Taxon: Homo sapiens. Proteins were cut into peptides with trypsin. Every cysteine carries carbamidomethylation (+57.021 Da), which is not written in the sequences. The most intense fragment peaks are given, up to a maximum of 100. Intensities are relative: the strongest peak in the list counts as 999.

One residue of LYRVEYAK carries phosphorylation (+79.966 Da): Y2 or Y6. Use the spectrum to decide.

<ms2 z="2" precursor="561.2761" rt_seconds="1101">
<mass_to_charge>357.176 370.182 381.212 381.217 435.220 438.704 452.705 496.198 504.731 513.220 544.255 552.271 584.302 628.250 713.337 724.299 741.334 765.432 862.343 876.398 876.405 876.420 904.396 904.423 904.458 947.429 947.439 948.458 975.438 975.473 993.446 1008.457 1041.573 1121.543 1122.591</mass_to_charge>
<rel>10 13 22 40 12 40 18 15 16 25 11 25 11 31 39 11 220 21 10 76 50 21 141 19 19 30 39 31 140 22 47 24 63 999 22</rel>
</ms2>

It is Y2, and not Y6, that fits y3 at 381.212, b3 at 513.220 and b5 at 741.334. The modified residue is Y2: LY[Phospho]RVEYAK.

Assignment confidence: 0.99
Ion assignments: {"p": 1121.543, "b5": 741.334, "b6": 904.396, "b7": 975.438, "a6": 876.405, "a5": 713.337, "a7": 947.439, "int(Y[Phospho]RVE)": 628.250, "b3": 513.220, "p-H2O 2+": 552.271, "y7": 1008.457, "y3": 381.212, "y6": 765.432, "b6 2+": 452.705, "y7 2+": 504.731, "b3-NH3": 496.198, "b5-NH3": 724.299}